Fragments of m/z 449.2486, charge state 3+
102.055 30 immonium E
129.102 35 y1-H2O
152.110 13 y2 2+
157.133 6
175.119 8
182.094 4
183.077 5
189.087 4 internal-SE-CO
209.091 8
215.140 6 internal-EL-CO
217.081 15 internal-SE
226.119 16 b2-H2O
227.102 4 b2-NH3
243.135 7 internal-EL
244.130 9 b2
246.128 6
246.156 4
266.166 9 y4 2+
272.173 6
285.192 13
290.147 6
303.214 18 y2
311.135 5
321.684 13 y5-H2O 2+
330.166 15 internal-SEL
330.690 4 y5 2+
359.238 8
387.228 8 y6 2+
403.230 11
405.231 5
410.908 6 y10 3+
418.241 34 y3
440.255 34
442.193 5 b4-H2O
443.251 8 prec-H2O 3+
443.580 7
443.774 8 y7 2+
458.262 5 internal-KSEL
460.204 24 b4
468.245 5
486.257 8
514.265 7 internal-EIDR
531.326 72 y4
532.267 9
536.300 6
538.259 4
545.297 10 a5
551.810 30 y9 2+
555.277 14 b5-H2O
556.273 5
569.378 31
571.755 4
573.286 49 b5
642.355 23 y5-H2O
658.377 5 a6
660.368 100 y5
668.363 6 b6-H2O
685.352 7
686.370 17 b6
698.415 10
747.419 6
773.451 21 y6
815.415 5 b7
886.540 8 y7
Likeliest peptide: DKSELLEIDRK, near certain, 99%
Mods: none | Elemental formula: C57H100N16O21 | Calculated mass: 1344.7249 Da | Bonds covered: 8 of 10 | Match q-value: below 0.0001 | Species: Cellulophaga lytica | Stretches of unproven order: S3-E4, R10-K11

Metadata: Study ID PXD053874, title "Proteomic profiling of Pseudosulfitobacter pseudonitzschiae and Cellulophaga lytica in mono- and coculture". The study's record names Cellulophaga lytica and Pseudosulfitobacter pseudonitzschiae. Sample details: material: cells from agar colonies; medium: RMAR agar (1.2% agar). Cleavage enzyme: trypsin. Setup: Orbitrap Exploris 480, HCD.